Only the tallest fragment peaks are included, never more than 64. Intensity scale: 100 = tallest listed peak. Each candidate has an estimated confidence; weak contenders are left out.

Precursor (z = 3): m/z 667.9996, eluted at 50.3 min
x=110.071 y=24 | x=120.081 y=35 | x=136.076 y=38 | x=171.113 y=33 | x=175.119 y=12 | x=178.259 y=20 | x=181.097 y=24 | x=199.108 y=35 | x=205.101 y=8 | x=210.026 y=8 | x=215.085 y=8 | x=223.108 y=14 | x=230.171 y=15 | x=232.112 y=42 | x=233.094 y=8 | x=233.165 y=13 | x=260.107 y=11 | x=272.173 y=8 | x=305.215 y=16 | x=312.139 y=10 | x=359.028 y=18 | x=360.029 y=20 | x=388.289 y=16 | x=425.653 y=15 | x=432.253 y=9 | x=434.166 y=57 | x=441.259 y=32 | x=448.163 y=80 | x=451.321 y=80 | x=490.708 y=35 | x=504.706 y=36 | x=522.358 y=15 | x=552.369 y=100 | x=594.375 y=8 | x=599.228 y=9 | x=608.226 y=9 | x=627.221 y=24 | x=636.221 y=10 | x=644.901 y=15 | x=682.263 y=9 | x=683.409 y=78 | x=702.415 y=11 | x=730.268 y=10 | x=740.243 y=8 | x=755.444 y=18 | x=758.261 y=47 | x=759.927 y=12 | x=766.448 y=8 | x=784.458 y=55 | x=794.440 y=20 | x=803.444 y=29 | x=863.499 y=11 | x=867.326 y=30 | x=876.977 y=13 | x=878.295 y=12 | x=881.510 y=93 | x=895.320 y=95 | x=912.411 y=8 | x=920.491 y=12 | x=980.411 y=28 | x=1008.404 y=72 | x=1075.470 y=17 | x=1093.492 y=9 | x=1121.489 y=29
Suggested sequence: C(cam)VDDHMHLIPTMTK(tmtpro) (firm)
PTMs: carbamidomethylation on C1 and a TMTpro tag on K14 | Formula: C79[13C]7H141N21[15N]2O25S3 | Calculated monoisotopic mass: 2000.9807 Da | Share of listed intensity explained: 68% | Protein: Protein FAM136A (Fam136a, Q9CR98) | Neutral mass: 2000.977 Da
Peak assignments: immonium H (110.071) | internal PT-CO (171.113) | internal PT-H2O (181.097) | internal PT (199.108) | internal TM-CO (205.101) | internal TM-H2O (215.085) | a2 (232.112) | internal TM (233.094) | b2 (260.107) | cleaved tag (305.215) | y5-H2O++ (432.253) | y5++ (441.259) | b7++ (448.163) | y1 (451.321) | b8++ (504.706) | y2 (552.369) | a5 (599.228) | b5 (627.221) | y3 (683.409) | a6 (730.268) | b6-H2O (740.243) | b6 (758.261) | y4-H2O (766.448) | y4 (784.458) | y5-H2O (863.499) | a7 (867.326) | y5 (881.510) | b7 (895.320) | a8 (980.411) | b8 (1008.404) | a9 (1093.492) | b9 (1121.489)

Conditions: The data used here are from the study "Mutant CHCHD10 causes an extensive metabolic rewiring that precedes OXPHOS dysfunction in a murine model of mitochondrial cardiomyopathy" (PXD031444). Derived from Mus musculus. Sample conditions: material: heart. Digest: trypsin. Fragment spectra were generated by HCD and measured on Orbitrap Fusion Lumos.